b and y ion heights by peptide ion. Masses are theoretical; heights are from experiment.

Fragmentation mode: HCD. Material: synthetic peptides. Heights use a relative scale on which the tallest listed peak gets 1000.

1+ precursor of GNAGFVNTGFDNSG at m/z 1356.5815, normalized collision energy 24
546.267 | 192 = b6
660.310 | 174 = b7
697.279 | 599 = y7
761.358 | 326 = b8
811.322 | 1000 = y8
910.390 | 330 = y9
965.448 | 264 = b10
1080.474 | 225 = b11
1185.517 | 220 = y12
1194.517 | 188 = b12
1281.549 | 179 = b13

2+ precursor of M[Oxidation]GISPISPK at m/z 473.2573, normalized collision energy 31
147.113 | 116 = y1
205.064 | 214 = b2
244.166 | 354 = y2
271.171 | 36 = y5^2
314.687 | 57 = y6^2
318.148 | 553 = b3
331.198 | 198 = y3
405.180 | 108 = b4
541.334 | 409 = y5
628.366 | 1000 = y6
741.451 | 173 = y7
798.472 | 252 = y8

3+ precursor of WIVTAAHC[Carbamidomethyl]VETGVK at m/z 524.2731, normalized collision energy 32
147.113 | 255 = y1
246.181 | 41 = y2
300.171 | 189 = b2
303.203 | 71 = y3
390.214 | 5 = b7^2
396.700 | 9 = y7^2
399.239 | 11 = b3
404.250 | 162 = y4
465.229 | 376 = y8^2
500.748 | 207 = y9^2
533.293 | 75 = y5
536.266 | 259 = y10^2
586.790 | 692 = y11^2
632.361 | 120 = y6
636.324 | 1000 = y12^2
692.866 | 360 = y13^2
712.853 | 6 = b13^2
792.392 | 313 = y7
929.451 | 209 = y8
1000.488 | 98 = y9
1071.525 | 86 = y10
1172.573 | 82 = y11

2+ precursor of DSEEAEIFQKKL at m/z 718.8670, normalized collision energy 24
132.102 | 31 = y1
203.066 | 201 = b2
260.197 | 639 = y2
332.109 | 328 = b3
388.292 | 427 = y3
461.151 | 424 = b4
488.795 | 100 = y8^2
516.350 | 248 = y4
532.189 | 358 = b5
553.316 | 341 = y9^2
617.838 | 480 = y10^2
653.320 | 387 = b11^2
661.231 | 658 = b6
661.354 | 1000 = y11^2
663.419 | 667 = y5
774.315 | 446 = b7
776.503 | 459 = y6
905.545 | 458 = y7
921.384 | 175 = b8
976.583 | 524 = y8
1049.442 | 114 = b9
1105.625 | 215 = y9
1177.537 | 78 = b10
1234.668 | 54 = y10

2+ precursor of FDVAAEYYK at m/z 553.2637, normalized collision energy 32
147.113 | 133 = y1
263.103 | 1000 = b2
310.176 | 376 = y2
362.171 | 161 = b3
422.216 | 9 = y7^2
433.208 | 21 = b4
473.239 | 367 = y3
504.245 | 5 = b5
602.282 | 175 = y4
673.319 | 542 = y5
744.356 | 964 = y6
843.425 | 690 = y7
958.452 | 391 = y8

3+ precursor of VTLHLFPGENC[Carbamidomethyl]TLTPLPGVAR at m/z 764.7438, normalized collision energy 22
175.119 | 32 = y1
201.123 | 14 = b2
246.156 | 10 = y2
250.153 | 47 = y5^2
355.221 | 147 = y7^2
405.745 | 131 = y8^2
499.299 | 157 = y5
554.793 | 40 = b10^2
564.350 | 37 = b5
592.826 | 11 = y11^2
634.808 | 116 = b11^2
649.848 | 15 = y12^2
685.332 | 145 = b12^2
709.436 | 1000 = y7
711.419 | 197 = b6
741.874 | 243 = b13^2
791.406 | 121 = y15^2
792.398 | 526 = b14^2
810.483 | 461 = y8
897.466 | 62 = b16^2
923.567 | 146 = y9
994.536 | 62 = b9
1024.615 | 73 = y10
1108.579 | 44 = b10
1268.609 | 36 = b11
1369.657 | 37 = b12
1482.741 | 27 = b13
1583.789 | 40 = b14